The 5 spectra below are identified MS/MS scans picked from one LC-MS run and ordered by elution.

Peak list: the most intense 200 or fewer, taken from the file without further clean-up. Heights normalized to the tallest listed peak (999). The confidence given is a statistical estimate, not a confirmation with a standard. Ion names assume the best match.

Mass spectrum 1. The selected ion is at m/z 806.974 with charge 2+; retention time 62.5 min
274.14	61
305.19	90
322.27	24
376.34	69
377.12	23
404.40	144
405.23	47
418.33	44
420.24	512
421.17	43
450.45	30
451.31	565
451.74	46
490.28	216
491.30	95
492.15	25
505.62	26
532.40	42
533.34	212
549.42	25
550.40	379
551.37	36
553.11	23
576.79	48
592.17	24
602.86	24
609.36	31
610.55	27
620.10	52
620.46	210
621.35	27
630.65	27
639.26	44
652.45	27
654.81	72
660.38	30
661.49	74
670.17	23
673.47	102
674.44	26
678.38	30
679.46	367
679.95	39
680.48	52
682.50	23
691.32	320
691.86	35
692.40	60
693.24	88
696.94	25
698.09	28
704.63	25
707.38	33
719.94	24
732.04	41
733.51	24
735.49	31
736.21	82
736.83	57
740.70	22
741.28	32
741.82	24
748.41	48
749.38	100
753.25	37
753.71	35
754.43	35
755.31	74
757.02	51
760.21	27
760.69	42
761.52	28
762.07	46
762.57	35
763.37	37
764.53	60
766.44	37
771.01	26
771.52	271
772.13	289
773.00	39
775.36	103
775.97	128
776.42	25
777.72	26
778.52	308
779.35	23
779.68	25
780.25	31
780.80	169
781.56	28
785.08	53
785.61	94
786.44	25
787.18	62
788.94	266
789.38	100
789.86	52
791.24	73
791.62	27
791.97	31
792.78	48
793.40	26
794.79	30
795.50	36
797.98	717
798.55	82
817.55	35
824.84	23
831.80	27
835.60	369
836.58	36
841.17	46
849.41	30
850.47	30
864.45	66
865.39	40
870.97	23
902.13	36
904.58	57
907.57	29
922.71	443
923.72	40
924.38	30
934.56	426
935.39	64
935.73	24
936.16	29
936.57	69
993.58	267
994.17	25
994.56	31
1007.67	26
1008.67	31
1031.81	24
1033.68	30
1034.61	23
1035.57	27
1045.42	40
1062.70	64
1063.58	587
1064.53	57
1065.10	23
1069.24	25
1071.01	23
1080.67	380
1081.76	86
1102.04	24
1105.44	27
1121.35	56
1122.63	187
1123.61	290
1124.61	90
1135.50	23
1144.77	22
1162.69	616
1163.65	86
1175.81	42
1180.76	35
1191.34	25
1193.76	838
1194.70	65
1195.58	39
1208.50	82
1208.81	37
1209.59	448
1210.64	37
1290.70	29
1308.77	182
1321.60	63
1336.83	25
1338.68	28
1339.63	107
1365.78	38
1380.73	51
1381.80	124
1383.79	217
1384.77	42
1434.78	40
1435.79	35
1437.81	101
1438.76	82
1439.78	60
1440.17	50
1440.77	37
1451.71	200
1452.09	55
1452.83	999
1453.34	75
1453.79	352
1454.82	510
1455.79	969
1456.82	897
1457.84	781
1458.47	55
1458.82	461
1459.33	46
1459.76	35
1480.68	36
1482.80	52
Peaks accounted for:
ion	m/z
y1	451.31
y2	550.40
y3	679.46
y4	778.52
y5	835.60
y6	922.71
y7	993.58
y8	1080.67
y9	1193.76
b1	420.24
b2	533.34
b3	620.46
b4	691.32
b7	934.56
b8	1063.58
b9	1162.69
y3-H2O	661.49
y6-H2O	904.58
b4-H2O	673.47
p-H2O^2	797.98
b1+i	421.17
y2+i	551.37
b3+i	621.35
b4-H2O+i	674.44
y4+i	779.35
y5+i	836.58
y6+i	923.72
b7+i	935.39
b8+i	1064.53
y8+i	1081.76
b9+i	1163.65
y9+i	1194.70
Suggested sequence: [TMTpro]-DLSASGVEVK[TMTpro]
Chance of being right: 0.99
Also possible: none close
Formula: C58[13C]14H123N13[15N]4O23; Protein match: Lauroyl (KY5_1310c, A0A291Q493); Neutral mass: 1611.933 Da

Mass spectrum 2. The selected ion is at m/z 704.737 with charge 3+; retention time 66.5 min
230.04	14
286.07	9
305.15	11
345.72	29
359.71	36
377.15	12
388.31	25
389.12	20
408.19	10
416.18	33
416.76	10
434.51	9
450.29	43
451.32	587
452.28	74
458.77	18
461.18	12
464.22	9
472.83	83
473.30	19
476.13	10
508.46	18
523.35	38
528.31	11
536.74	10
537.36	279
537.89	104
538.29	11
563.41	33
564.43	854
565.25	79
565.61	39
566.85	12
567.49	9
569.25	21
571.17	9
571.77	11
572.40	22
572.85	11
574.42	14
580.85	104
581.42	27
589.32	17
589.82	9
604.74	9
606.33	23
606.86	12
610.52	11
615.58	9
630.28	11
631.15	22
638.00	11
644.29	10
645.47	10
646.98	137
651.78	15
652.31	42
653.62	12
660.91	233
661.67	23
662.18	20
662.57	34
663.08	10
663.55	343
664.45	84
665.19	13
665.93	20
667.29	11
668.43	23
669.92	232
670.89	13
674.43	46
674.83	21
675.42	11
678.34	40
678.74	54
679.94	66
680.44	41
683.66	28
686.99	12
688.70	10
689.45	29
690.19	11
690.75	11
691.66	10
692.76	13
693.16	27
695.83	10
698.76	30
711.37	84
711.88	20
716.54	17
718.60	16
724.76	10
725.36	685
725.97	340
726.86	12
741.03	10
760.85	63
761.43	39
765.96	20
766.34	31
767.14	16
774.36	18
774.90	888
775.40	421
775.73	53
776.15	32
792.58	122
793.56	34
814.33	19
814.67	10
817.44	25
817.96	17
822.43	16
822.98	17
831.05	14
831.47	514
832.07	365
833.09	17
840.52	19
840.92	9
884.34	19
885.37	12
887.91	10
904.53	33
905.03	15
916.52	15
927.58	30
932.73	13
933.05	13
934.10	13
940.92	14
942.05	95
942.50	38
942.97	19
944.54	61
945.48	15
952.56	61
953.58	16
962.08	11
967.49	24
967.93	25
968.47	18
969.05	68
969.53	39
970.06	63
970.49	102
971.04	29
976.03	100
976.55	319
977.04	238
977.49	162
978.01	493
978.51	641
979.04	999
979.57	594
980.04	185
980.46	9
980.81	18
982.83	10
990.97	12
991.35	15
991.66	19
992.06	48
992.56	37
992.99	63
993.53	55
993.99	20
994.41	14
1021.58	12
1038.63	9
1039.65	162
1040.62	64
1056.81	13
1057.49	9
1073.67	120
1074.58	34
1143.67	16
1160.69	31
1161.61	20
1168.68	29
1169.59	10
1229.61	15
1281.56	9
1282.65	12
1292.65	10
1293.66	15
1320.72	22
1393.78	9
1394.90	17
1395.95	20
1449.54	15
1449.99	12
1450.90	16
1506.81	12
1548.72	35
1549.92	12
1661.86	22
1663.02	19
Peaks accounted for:
ion	m/z
y1	451.32
y2	564.43
y3	663.55
y4	792.58
y5	952.56
y6	1039.65
y7	1168.68
b3^2	359.71
b5	944.54
b5^2	472.83
b6	1073.67
b6^2	537.36
b7	1160.69
b7^2	580.85
b8	1320.72
b8^2	660.91
b9^2	725.36
b10^2	774.90
b11	1661.86
b5-NH3	927.58
b11^2 or b4	831.47
y1+i	452.28
y2+i	565.25
y3+i	664.45
y4+i	793.56
b5+i	945.48
y5+i	953.58
y6+i	1040.62
b6+i	1074.58
b7+i	1161.61
y7+i	1169.59
b11+i	1663.02
Suggested sequence: [TMTpro]-RQELLESC[Carbamidomethyl]EVLK[TMTpro]
Chance of being right: 0.99
Also possible: none close
Formula: C79[13C]14H160N20[15N]4O28S; Protein match: N-acetyl-1-D-myo-inosityl-2-amino-2-deoxy-alpha-D-glucopyranoside deacetylase MshB (KY5_4298c, A0A291QCS7); Neutral mass: 2111.189 Da

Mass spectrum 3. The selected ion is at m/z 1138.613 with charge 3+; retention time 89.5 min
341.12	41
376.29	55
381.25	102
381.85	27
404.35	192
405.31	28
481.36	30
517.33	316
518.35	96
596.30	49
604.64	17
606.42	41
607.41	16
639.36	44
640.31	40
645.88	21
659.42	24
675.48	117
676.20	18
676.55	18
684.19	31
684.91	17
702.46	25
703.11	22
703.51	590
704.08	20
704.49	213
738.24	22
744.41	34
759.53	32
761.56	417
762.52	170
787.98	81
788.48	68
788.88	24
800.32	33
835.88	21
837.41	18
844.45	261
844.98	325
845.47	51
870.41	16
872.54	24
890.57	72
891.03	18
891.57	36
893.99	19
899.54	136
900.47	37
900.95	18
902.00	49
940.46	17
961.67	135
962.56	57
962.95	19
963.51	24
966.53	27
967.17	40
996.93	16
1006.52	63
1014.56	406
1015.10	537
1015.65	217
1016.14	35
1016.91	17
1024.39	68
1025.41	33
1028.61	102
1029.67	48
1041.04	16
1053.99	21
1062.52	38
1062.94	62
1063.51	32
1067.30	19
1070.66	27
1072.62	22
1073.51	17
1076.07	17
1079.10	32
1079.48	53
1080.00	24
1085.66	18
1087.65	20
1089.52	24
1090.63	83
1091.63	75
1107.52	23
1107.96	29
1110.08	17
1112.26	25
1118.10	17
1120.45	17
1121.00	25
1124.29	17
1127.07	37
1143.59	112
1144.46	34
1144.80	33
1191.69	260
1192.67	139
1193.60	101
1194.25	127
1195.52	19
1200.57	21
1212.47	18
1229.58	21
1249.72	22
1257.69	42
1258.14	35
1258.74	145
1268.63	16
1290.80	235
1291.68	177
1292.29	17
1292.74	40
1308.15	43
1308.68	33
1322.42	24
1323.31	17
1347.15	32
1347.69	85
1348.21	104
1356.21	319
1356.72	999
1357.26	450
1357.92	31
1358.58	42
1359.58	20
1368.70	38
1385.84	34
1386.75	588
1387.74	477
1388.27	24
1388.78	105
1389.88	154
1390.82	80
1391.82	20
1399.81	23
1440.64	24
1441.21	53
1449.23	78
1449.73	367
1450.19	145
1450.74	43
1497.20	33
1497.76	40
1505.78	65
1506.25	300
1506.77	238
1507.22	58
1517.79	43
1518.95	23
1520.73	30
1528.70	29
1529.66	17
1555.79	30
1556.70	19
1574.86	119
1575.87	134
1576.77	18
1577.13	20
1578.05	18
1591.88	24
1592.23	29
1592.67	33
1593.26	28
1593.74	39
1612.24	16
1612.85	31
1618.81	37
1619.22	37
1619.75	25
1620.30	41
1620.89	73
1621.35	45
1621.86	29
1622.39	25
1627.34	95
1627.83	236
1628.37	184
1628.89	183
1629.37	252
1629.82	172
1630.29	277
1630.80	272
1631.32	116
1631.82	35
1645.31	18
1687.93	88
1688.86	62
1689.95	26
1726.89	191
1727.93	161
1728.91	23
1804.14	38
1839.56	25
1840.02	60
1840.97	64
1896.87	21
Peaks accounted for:
ion	m/z
y4	761.56
y4^2	381.25
y5	890.57
y6	961.67
y7	1090.63
y8	1191.69
y9	1290.80
y10	1389.88
y12	1574.86
y12^2	787.98
y13	1687.93
y13^2	844.98
y14^2	902.00
y16^2	1014.56
y17^2	1079.10
y21^2	1258.14
y23^2	1356.21
y24^2	1449.73
y25^2	1506.25
b1	404.35
b2	517.33
b3	703.51
b5	899.54
b6	1028.61
b7	1143.59
b9	1257.69
b10	1386.75
b13	1726.89
b14	1840.02
y7-H2O	1072.62
a1	376.29
a3	675.48
b1+i	405.31
b2+i	518.35
y4+i	762.52
b5+i	900.47
y6+i	962.56
b6+i	1029.67
y7-H2O+i	1073.51
b7+i	1144.46
y8+i	1192.67
y9+i	1291.68
b10+i	1387.74
y10+i	1390.82
y12+i	1575.87
y13+i	1688.86
b13+i	1727.93
b14+i	1840.97
Suggested sequence: [TMTpro]-VLWPVEDGGEPQDLGQVVTEAEPGK[TMTpro]R
Chance of being right: 0.99
Also possible: none close
Formula: C139[13C]14H243N35[15N]4O48; Protein match: Transcriptional regulator, ArsR family (KY5_7522c, A0A291QL40); Neutral mass: 3412.817 Da

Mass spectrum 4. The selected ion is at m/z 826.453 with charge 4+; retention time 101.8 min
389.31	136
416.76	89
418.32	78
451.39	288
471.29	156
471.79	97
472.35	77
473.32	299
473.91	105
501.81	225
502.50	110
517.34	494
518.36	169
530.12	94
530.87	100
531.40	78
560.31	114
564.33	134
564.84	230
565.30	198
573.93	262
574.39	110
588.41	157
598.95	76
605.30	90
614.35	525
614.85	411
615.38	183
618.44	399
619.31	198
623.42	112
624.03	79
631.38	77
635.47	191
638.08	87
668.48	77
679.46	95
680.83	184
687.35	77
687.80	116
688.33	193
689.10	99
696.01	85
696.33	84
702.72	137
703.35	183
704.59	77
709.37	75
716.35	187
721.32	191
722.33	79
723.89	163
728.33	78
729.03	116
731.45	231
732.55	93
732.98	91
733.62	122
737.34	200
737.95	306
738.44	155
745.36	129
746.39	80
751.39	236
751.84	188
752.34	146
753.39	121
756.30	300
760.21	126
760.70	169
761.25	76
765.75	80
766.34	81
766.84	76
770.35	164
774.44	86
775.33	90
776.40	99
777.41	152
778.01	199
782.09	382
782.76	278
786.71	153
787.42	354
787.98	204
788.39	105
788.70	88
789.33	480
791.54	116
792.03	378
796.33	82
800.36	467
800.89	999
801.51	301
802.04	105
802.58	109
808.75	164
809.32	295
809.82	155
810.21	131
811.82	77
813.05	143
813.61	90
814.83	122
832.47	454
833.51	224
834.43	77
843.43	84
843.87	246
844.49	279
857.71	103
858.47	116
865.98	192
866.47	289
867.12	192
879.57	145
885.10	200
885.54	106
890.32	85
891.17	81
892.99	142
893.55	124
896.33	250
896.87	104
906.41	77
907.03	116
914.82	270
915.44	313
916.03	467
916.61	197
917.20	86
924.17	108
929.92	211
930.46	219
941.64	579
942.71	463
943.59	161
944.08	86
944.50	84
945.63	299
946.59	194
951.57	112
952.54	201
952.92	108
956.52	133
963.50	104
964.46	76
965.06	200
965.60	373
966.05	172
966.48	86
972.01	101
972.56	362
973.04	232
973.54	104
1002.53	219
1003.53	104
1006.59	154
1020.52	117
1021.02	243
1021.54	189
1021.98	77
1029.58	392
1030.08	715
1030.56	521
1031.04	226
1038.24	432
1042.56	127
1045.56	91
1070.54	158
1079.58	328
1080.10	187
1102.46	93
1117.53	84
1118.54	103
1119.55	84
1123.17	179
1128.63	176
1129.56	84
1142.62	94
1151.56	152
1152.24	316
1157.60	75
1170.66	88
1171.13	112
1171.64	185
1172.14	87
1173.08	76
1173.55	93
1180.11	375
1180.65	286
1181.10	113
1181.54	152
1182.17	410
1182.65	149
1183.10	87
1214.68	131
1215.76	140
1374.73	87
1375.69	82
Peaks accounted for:
ion	m/z
y3	389.31
y5	517.34
y6	618.44
y7	731.45
y8	844.49
y9	941.64
y10	1042.56
y11	1157.60
y12	1214.68
y13	1374.73
y15^2	787.42
y20^2	1029.58
y21^2	1079.58
y24^2	1180.11
b1	418.32
b3	588.41
b5	832.47
b6	945.63
b7	1002.53
b16^2	915.44
y5+i	518.36
y6+i	619.31
y7+i	732.55
b5+i	833.51
b6+i	946.59
b7+i	1003.53
y13+i	1375.69
Suggested sequence: [TMTpro]-IGLDELGGSVDGTVIVVC[Carbamidomethyl]GDTPLLTGATLR
Chance of being right: 0.99
Also possible: none close
Formula: C137[13C]7H245N35[15N]2O48S; Protein match: Bifunctional protein GlmU (glmU, A0A291Q9N7); Neutral mass: 3301.783 Da

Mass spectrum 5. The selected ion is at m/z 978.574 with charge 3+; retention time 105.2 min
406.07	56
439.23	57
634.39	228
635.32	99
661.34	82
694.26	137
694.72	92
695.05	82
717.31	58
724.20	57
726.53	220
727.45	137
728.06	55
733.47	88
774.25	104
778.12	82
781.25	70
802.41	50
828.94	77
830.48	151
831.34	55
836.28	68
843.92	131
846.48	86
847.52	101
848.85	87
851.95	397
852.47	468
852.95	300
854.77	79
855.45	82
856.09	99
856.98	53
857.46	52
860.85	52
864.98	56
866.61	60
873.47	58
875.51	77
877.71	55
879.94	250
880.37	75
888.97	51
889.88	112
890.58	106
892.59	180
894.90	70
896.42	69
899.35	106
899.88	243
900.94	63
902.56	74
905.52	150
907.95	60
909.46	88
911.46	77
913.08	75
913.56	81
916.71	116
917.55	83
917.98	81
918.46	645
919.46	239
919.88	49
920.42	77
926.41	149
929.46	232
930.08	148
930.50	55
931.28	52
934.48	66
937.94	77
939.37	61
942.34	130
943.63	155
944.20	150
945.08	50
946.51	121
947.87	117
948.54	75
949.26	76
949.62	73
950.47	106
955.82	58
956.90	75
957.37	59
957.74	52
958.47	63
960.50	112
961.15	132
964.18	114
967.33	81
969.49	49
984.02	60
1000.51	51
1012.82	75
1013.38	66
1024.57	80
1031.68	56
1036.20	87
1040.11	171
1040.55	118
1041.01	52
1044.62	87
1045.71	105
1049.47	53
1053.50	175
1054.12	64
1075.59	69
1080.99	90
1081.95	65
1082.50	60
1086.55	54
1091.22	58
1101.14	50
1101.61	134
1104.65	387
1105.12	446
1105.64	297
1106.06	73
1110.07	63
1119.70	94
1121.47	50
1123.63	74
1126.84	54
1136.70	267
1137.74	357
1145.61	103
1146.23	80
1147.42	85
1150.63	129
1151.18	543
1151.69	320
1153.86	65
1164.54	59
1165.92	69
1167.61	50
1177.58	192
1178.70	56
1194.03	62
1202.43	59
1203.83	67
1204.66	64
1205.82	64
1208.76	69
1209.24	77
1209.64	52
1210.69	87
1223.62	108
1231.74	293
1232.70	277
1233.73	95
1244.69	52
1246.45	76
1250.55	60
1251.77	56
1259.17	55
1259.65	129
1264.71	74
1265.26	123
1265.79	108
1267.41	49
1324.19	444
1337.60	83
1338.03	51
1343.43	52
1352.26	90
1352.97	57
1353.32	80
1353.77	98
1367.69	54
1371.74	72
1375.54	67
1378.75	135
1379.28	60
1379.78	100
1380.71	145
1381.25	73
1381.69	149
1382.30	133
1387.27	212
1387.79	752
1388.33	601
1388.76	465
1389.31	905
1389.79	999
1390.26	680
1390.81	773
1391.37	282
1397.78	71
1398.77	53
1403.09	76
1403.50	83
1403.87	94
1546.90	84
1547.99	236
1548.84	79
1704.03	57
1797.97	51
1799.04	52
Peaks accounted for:
ion	m/z
y6	726.53
y7	855.45
y10	1136.70
y14	1546.90
y14^2	774.25
y15^2	852.47
y16^2	909.46
y19^2	1044.62
y20^2	1101.61
y21^2	1150.63
b3	634.39
b4	733.47
b5	846.48
b7	1045.71
b9	1231.74
b10	1387.79
b10^2	694.72
b14	1797.97
b14^2	899.88
b17^2	1040.11
b18^2	1105.12
b21^2	1259.65
b22^2	1324.19
b23^2	1380.71
y10-NH3	1119.70
b3+i	635.32
b9+i	1232.70
b14+i	1799.04
Suggested sequence: [TMTpro]-TLDVLAQADRPLSLPALEPLVELR
Chance of being right: 0.99
Also possible: none close
Formula: C126[13C]7H226N32[15N]2O39; Protein match: DNA 3'-5' helicase (KY5_5947c, A0A291QHP7); Neutral mass: 2932.700 Da

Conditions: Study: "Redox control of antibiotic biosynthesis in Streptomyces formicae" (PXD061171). Taxonomy: Streptomyces formicae. Conditions of this sample: material: whole-cell biomass; medium: SFM agar; time: 5 days growth. Proteins were proteolysed with trypsin. The spectra come from Orbitrap Eclipse, and fragmentation was by CID. Fragment tolerance: 0.5 m/z.